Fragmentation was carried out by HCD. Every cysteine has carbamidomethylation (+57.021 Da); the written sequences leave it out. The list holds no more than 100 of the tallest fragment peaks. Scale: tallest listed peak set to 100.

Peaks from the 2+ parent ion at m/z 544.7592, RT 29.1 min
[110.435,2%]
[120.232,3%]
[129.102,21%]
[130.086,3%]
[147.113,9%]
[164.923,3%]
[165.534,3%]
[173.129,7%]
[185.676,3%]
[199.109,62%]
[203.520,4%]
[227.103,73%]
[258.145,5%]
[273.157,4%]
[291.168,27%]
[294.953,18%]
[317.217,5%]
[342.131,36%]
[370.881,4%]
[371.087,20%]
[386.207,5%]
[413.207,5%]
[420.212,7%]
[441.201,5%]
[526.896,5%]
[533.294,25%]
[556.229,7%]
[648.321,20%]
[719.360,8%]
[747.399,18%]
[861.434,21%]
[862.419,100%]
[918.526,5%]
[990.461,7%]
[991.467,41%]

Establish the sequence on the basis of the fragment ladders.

Neutral mass 1087.504 Da (precursor m/z 544.7592, 2+).

From a start of water plus a proton (19.018), the y ions read from the C-terminal end:
y1 147.113: +128.095 = K
y3 291.168: +144.055 = possibly G + S (order not shown)
y4 420.212: +129.044 = E
y5 533.294: +113.082 = L/I
y6 648.321: +115.027 = a mass that would fit D
y7 747.399: +99.078 = V
y8 862.419: +115.020 = D
y9 991.467: +129.048 = E
Step from the final y ion to the whole peptide (MH+): 97.04 = P

b ions read from the N-terminal end; the starting point is a proton (1.007):
b2 227.103: +226.096 = possibly E + P (order not shown)
b3 342.131: +115.028 = D
b4 441.201: +99.070 = V
b5 556.229: +115.028 = a mass that would fit D

Reading, N- to C-terminus: PEDV(115.028 Da)LE(144.055 Da)K (unresolved stretches are given as masses). L = Leu or Ile.

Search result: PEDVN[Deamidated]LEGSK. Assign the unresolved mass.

N[Deamidated] accounts for the 115.028 gap (calc. 115.027).
GS accounts for the 144.055 gap (calc. 144.053).
Calculated mass 1087.503 Da; observed 1087.504 Da.

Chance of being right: 99%
Annotation: [(129.102, "y1-18"), (130.086, "y1-17"), (147.113, "y1"), (199.109, "a2"), (227.103, "b2"), (258.145, "y5-18^2"), (273.157, "y3-18"), (291.168, "y3"), (342.131, "b3"), (413.207, "a4"), (420.212, "y4"), (441.201, "b4"), (533.294, "y5"), (556.229, "b5"), (648.321, "y6"), (747.399, "y7"), (862.419, "y8"), (991.467, "y9")]